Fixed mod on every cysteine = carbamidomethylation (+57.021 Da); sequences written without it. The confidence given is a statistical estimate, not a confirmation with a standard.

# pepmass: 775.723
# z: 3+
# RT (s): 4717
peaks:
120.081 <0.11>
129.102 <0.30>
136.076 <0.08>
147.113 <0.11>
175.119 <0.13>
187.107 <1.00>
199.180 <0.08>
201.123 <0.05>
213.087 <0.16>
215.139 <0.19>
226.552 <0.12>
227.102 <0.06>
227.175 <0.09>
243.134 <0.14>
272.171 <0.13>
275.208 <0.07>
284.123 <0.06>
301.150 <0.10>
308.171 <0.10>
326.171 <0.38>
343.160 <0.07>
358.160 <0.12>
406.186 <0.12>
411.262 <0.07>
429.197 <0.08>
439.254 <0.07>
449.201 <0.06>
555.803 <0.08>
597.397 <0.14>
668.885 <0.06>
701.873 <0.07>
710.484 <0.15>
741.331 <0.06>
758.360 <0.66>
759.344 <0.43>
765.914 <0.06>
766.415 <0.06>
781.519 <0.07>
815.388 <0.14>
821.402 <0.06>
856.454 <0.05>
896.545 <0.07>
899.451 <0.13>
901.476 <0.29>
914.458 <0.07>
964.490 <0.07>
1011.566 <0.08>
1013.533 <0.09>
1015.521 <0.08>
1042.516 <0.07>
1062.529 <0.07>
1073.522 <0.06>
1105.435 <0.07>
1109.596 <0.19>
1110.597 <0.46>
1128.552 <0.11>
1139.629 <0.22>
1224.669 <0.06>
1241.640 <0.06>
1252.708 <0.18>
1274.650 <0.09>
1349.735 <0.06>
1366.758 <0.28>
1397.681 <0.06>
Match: LEDAVGVMISASHNPPEFNGLK - 90%
Modifications: none; Molecular formula: C102H161N27O33S; Calculated monoisotopic mass: 2324.1471 Da; Intensity explained: 20%; Bonds covered: 10 of 21; Protein match: Phosphoglucosamine mutase (glmM, H9UDB5); Organism: Fervidobacterium pennivorans; Order not fixed by the main ion series: L1-E2, G6-V7, A11-N14, P15-L21
Fragment matches: [(147.113, "y1"), (901.476, "y8"), (1397.681, "y13"), (821.402, "y15^2"), (899.451, "y17^2"), (243.134, "b2"), (358.160, "b3"), (429.197, "b4"), (815.388, "b8"), (1015.521, "b10"), (129.102, "y1-H2O"), (215.139, "a2"), (120.081, "imm. F")]

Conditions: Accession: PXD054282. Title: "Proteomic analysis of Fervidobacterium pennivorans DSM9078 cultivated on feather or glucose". This one is from Fervidobacterium pennivorans DSM 9078. enzyme=trypsin. Measured on Orbitrap Exploris 480.